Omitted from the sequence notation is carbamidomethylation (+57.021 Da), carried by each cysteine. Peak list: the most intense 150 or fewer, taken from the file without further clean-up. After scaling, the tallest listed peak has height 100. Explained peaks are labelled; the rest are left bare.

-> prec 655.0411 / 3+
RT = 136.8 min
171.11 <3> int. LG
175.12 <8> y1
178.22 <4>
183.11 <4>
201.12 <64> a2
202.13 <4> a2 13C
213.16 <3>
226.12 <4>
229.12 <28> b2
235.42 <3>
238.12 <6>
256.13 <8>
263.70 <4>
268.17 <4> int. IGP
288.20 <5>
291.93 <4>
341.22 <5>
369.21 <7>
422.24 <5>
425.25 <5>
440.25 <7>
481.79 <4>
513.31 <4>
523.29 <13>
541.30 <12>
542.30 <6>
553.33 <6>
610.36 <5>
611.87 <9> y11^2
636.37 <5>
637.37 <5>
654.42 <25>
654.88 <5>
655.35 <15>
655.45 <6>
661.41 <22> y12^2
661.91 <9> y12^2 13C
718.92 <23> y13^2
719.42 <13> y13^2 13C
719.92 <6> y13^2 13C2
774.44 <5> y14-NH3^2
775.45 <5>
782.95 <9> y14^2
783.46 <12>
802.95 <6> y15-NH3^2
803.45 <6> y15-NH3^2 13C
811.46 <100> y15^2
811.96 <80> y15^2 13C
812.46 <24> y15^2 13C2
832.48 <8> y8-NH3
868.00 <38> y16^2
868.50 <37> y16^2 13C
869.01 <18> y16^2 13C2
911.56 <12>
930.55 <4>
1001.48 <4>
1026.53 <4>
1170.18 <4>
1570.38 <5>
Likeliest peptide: DLLGQDVFLIGPPGPLRR (99%)
Chemical formula: C90H147N25O24
Error: -1.8 ppm
Matched intensity: 69%
Bonds covered: 7 of 17
Source protein: von Willebrand factor A domain-containing protein 8 (VWA8, A3KMH1)
Taxon: Homo sapiens
Order not fixed by the main ion series: D1-L2, F8-R17

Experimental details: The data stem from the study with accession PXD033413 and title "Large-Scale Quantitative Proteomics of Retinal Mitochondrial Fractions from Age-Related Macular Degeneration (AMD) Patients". Biological source: Homo sapiens. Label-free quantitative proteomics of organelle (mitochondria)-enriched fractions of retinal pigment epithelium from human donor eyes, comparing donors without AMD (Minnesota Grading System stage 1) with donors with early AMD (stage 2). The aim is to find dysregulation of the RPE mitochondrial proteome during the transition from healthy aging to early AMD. Recorded for this sample: material: retinal pigment epithelium, organelle-enriched fraction; clinical group: no AMD (Minnesota Grading System stage 1). enzyme=trypsin. Instrument for these spectra: Orbitrap Fusion Lumos.